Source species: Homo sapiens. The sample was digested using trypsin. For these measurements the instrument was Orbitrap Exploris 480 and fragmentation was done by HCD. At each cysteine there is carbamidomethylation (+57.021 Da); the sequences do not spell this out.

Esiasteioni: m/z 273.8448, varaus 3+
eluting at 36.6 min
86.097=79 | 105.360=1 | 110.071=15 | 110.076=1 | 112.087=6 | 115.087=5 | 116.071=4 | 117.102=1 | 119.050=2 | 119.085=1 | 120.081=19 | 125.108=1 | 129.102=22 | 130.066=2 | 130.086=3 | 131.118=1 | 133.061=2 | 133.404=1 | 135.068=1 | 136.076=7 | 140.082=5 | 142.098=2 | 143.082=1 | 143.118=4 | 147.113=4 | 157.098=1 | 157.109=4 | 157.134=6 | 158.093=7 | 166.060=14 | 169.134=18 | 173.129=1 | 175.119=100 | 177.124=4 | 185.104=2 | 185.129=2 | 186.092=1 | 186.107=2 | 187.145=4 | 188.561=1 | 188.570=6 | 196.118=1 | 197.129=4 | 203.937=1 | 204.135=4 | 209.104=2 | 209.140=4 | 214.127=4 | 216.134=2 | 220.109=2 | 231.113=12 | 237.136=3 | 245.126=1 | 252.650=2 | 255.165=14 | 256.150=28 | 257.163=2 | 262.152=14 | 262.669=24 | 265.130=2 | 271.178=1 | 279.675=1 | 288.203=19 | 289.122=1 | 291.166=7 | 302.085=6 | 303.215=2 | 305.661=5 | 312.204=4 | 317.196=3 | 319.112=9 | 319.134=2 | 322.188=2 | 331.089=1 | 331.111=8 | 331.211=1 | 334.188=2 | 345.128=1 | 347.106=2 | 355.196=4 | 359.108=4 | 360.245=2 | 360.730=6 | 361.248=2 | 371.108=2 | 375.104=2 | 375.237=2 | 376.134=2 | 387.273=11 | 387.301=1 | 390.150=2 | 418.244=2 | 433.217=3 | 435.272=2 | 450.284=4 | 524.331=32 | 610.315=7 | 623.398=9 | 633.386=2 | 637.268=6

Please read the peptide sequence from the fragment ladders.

With m/z 273.8448 and charge 3+, the precursor has a neutral mass of 818.513 Da.

y series from the C-terminal end, starting value H2O + H+ (19.018):
y1 175.119: +156.101 = R
y2 288.203: +113.084 = L/I
y3 387.273: +99.070 = V
y4 524.331: +137.058 = H
y5 623.398: +99.067 = V
The whole peptide (MH+) lies 196.12 above the last y ion, matching a gap that may be P + V (this step gives no order)

Result: (196.12 Da)VHVLR, incomplete where a mass is shown. L stands for leucine or isoleucine, which have the same mass.

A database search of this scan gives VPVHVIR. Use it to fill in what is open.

The gap of 196.12 is VP, calculated 196.121.
Whole peptide: calculated 818.513 Da, measured 818.513.

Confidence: very high, 99%
Fragment ions:
86.097	immonium L/I
110.071	immonium H
112.087	immonium R-17
157.109	y1-18
158.093	y1-17
169.134	a2
175.119	y1
197.129	b2
209.140	int(VH-28)
237.136	int(VH)
262.669	y4^2
271.178	y2-17
288.203	y2
312.204	y5^2
334.188	int(PVH)
360.730	y6^2
387.273	y3
524.331	y4
623.398	y5